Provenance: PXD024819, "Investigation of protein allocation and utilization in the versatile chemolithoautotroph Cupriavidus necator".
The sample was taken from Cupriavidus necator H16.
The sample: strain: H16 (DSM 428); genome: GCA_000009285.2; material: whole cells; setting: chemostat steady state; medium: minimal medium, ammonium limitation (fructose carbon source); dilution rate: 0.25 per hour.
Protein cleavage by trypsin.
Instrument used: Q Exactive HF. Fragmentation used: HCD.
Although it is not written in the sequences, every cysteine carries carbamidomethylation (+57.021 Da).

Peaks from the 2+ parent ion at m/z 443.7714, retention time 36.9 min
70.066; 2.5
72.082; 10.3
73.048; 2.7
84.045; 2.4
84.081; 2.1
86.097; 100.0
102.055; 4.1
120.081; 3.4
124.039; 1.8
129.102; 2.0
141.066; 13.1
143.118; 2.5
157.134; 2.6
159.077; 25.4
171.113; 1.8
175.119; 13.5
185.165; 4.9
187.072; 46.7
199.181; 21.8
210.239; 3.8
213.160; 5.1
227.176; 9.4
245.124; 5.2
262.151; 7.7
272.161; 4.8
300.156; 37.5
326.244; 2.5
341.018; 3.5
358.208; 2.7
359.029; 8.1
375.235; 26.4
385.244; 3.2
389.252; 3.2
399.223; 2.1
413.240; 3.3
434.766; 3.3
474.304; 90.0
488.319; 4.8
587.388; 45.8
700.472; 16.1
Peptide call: GELIVISR (prob. 0.99)
Precursor error: -0.1 ppm; Bonds covered: 6 of 7; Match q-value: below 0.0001; Taxon: Cupriavidus necator; Measured neutral mass: 885.528 Da
Marked peaks: imm. L/I (86.097); y4 (474.304); b2 (187.072); y5 (587.388); b3 (300.156); y3 (375.235); a2 (159.077); LI-CO internal (199.181); y6 (700.472); y1 (175.119); imm. V (72.082); LI internal (227.176); y2 (262.151); y2-NH3 (245.124); IV internal (213.160); IV-CO internal (185.165); a3 (272.161); imm. E (102.055); precursor-H2O++ (434.766); b4 (413.240); a4 (385.244); y3-NH3 (358.208); LIV internal (326.244); imm. E-H2O (84.045)